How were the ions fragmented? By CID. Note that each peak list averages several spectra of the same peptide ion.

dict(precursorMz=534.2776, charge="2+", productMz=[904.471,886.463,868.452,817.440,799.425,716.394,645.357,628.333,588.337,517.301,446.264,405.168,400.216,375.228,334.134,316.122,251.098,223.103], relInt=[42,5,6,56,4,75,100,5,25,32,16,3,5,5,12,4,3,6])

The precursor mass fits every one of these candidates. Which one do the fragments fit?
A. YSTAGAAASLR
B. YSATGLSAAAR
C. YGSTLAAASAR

A; YSTAGAAASLR. Matched b and y ion counts: 9 for A, 5 for B and 1 for C.

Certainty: 99%
Fragment ions: y7 at 645.357 | y8 at 716.394 | y9 at 817.440 | y10 at 904.471 | y5 at 517.301 | y6 at 588.337 | y4 at 446.264 | b3-H2O at 334.134 | a2 at 223.103 | y9-H2O++ at 400.216 | y10-H2O at 886.463 | y7-NH3 at 628.333 | y3 at 375.228 | y9-H2O at 799.425 | b2 at 251.098 | b4-H2O at 405.168